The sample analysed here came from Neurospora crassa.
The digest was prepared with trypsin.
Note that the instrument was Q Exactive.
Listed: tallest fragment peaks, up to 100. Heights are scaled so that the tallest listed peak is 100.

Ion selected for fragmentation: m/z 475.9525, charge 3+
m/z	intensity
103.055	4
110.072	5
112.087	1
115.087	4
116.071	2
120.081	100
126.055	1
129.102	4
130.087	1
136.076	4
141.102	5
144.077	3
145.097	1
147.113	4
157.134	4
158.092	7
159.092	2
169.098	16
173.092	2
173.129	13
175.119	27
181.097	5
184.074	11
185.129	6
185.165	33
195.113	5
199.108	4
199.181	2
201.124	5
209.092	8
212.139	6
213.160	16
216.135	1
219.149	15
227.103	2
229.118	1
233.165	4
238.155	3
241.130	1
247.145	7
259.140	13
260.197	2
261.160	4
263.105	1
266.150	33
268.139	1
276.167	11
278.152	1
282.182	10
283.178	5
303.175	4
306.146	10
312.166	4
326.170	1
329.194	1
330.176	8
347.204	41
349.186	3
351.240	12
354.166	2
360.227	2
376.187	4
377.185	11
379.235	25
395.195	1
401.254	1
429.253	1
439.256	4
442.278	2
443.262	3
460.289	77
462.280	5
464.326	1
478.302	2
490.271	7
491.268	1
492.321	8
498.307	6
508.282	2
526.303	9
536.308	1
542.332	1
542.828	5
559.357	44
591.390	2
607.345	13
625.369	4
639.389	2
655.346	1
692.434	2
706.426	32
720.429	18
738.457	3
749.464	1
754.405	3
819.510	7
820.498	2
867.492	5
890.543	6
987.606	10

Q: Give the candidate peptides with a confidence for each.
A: {"IVEPPALFVLATR": "99%"}

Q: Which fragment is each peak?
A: 175.119 y(1) +R, 276.167 y(2) +T, 347.204 y(3) +A, 460.289 y(4) +L, 559.357 y(5) +V, 706.426 y(6) +F, 819.510 y(7) +L, 890.543 y(8) +A, 987.606 y(9) +P, 542.828 y(10)++ +P, 213.160 b(2) +IV, 439.256 b(4) +EP, 536.308 b(5) +P, 607.345 b(6) +A, 720.429 b(7) +L, 867.492 b(8) +F, 158.092 y(1)-NH3, 259.140 y(2)-NH3, 329.194 y(3)-H2O, 330.176 y(3)-NH3, 442.278 y(4)-H2O, 443.262 y(4)-NH3, 542.332 y(5)-NH3, 401.254 y(7)-H2O++, 185.165 a(2), 692.434 a(7), 141.102 int. PA-CO, 145.097 int. AT-CO, 157.134 int. AL-CO, 169.098 int. PA, 173.092 int. AT, 185.129 int. AL, 195.113 int. PP, 199.108 int. EP-CO, 201.124 int. VE-CO, 209.092 int. EP-H2O, 219.149 int. FV-CO, 227.103 int. EP, 229.118 int. VE, 233.165 int. LF-CO, 247.145 int. FV, 261.160 int. LF, 266.150 int. PPA, 282.182 int. PAL, 326.170 int. VEP, 360.227 int. LFV, 379.235 int. PPAL, 395.195 int. EPPA, 429.253 int. PALF, 526.303 int. PPALF, 625.369 int. PPALFV, 112.087 imm(R-NH3), 120.081 imm(F)

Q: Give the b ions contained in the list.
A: b2, b4, b5, b6, b7 and b8.

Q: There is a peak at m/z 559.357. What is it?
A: m/z 559.357, ion y(5), the last 5 residues (VLATR), charge 1+.

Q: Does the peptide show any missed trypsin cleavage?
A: No.

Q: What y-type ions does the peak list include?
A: y1, y2, y3, y4, y5, y6, y7, y8, y9 and y10.